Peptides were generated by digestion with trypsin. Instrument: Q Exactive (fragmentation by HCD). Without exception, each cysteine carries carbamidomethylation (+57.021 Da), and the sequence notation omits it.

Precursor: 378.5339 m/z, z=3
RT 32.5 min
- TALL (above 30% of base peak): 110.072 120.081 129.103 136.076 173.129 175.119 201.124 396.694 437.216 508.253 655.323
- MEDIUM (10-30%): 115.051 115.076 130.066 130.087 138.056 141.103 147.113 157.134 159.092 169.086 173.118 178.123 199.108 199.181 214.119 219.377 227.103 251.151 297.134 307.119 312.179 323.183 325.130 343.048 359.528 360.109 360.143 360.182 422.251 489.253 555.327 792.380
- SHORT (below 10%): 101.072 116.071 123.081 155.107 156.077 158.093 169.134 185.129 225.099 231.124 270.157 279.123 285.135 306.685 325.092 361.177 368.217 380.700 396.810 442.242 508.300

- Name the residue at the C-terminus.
  R, that is, arginine.

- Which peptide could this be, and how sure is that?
  1) VK[+114.0429]HFAFDR, 0.99

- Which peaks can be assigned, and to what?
  imm H = 110.072; imm F = 120.081; y1-NH3 = 158.093; y1 = 175.119; y6++ = 396.694; y3 = 437.216; y4 = 508.253; y5 = 655.323; y6 = 792.380

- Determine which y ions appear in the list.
  y1, y3, y4, y5 and y6.

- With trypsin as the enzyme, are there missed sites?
  Missed sites: 0.

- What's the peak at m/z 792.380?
  The ion observed at m/z 792.380 is y6. It represents the last 6 residues (HFAFDR), charge 1+.

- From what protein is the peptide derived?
  Inactive rhomboid protein 2 (RHBDF2, Q6PJF5), residues 357 to 364.